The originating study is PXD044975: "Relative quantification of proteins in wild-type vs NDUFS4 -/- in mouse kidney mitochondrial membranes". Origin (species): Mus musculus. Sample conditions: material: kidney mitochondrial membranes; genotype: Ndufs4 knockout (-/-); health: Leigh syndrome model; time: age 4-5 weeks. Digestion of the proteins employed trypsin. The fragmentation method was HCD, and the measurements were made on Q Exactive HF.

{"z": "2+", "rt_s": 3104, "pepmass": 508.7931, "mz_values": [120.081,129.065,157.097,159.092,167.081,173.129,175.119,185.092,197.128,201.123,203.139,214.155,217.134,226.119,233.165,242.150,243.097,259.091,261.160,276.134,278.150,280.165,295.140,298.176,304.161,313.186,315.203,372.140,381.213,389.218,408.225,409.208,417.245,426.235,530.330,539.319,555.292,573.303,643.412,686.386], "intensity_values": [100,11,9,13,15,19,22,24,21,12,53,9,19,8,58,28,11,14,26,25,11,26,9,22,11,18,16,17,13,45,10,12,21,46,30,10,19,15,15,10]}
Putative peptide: LFQPSIQLA, 0.99
Modified residues: none
Explained intensity: 51%
Cleavages seen: 5 of 8
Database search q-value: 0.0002
Neutral mass: 1015.572 Da
Peak identities: 203.139: y2, 261.160: b2, 389.218: b3, 573.303: b5, 686.386: b6, 313.186: y3-H2O, 555.292: b5-H2O, 233.165: a2, 280.165: int(PSI-H2O), 298.176: int(PSI), 426.235: int(QPSI), 539.319: int(PSIQL), 120.081: Imm-F